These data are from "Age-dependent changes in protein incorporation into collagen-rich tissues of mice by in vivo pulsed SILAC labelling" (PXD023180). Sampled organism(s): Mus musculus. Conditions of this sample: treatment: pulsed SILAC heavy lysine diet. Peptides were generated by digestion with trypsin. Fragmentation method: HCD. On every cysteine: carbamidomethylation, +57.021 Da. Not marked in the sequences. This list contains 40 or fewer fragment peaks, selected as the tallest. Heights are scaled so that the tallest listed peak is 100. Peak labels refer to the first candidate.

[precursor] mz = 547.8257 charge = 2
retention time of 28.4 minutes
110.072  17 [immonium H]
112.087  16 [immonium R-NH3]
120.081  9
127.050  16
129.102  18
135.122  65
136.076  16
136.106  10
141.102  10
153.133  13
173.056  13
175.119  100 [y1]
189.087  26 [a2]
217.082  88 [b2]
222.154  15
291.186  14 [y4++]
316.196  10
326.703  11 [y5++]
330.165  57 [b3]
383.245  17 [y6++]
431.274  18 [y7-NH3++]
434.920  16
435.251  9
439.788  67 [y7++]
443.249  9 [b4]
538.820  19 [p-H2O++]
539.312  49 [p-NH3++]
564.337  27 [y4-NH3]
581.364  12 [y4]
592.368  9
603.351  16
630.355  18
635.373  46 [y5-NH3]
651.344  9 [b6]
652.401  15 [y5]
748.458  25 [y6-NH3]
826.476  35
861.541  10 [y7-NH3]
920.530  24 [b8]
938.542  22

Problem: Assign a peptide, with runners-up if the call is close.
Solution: SELLAHLRR
P(correct): 0.99

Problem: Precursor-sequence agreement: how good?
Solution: The mass error is +1.1 ppm, as the calculated m/z is 547.8251.